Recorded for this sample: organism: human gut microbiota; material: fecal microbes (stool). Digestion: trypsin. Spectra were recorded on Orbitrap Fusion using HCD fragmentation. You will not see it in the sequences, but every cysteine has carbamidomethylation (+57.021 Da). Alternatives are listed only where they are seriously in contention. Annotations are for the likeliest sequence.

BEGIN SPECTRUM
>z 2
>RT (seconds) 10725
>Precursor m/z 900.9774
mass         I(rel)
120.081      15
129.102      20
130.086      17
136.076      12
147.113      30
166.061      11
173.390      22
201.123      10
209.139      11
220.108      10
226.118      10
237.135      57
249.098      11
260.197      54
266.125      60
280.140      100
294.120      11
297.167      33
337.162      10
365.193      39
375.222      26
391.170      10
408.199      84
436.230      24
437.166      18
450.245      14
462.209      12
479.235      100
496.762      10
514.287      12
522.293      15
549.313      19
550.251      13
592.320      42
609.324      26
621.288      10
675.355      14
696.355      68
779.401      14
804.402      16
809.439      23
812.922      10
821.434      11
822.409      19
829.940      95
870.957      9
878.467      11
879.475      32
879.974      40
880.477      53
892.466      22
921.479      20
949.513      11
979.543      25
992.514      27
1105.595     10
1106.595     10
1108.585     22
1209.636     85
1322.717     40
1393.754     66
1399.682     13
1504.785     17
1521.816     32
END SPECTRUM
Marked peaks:
120.081 → imm(F)
129.102 → y1-H2O+
130.086 → y1-NH3+
147.113 → y1+
201.123 → internal IS
260.197 → y2+
266.125 → internal HQ
280.140 → b2+
337.162 → internal HQA
375.222 → y3+
391.170 → b3-NH3+
408.199 → b3+
437.166 → internal SSFD
450.245 → internal HQAL
462.209 → b4-NH3+
479.235 → b4+
496.762 → b9++
522.293 → y4+
592.320 → b5+
609.324 → y5+
675.355 → b6-H2O+
696.355 → y6+
804.402 → b7-H2O+
809.439 → y7+
821.434 → y15-NH3++
822.409 → b7+
829.940 → y15++
880.477 → y8+
892.466 → parent-NH3++
921.479 → b8+
979.543 → y9+
992.514 → b9+
1105.595 → b10+
1106.595 → b10+ isotope
1108.585 → y10+
1209.636 → y11+
1322.717 → y12+
1393.754 → y13+
1504.785 → y14-NH3+
1521.816 → y14+
Candidates:
1. [+43.0058]-VHQALTEVAISSFDIK 90%
Mods: carbamylation on the N-terminus
Formula: C80H129N21O26
Calculated monoisotopic mass: 1799.9418 Da
Precursor mass error: -0.8 ppm
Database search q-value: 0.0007
Measured neutral mass: 1799.940 Da
Residues whose order the peaks leave open: none